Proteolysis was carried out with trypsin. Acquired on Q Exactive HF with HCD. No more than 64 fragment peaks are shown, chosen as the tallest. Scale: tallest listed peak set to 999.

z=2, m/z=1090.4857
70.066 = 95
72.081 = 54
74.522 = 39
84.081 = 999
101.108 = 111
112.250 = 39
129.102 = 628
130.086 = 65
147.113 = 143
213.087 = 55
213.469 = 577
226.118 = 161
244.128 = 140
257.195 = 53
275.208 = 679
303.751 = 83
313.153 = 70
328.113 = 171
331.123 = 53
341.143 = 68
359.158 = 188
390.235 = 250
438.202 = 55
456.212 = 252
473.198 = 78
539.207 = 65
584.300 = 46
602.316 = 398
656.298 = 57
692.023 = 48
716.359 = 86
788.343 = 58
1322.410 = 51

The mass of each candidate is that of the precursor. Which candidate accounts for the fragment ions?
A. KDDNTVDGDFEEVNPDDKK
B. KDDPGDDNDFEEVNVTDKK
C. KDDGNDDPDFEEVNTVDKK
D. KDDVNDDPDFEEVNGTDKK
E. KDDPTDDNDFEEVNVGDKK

The answer is A. Matched b and y ions per candidate: 9 for A, 6 for B, 5 for C, 5 for D and 6 for E.

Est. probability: 99%
Explained peaks: 70.066: imm P, 72.081: imm V, 84.081: imm K-NH3, 101.108: a1, 129.102: y1-H2O, 130.086: y1-NH3, 147.113: y1, 213.087: int PD, 226.118: b2-H2O, 244.128: b2, 257.195: y2-H2O, 275.208: y2, 328.113: int PDD, 331.123: int DNT, 341.143: b3-H2O, 359.158: b3, 390.235: y3, 456.212: int PDDK, 473.198: b4, 584.300: y5-H2O, 602.316: y5, 716.359: y6, 788.343: b7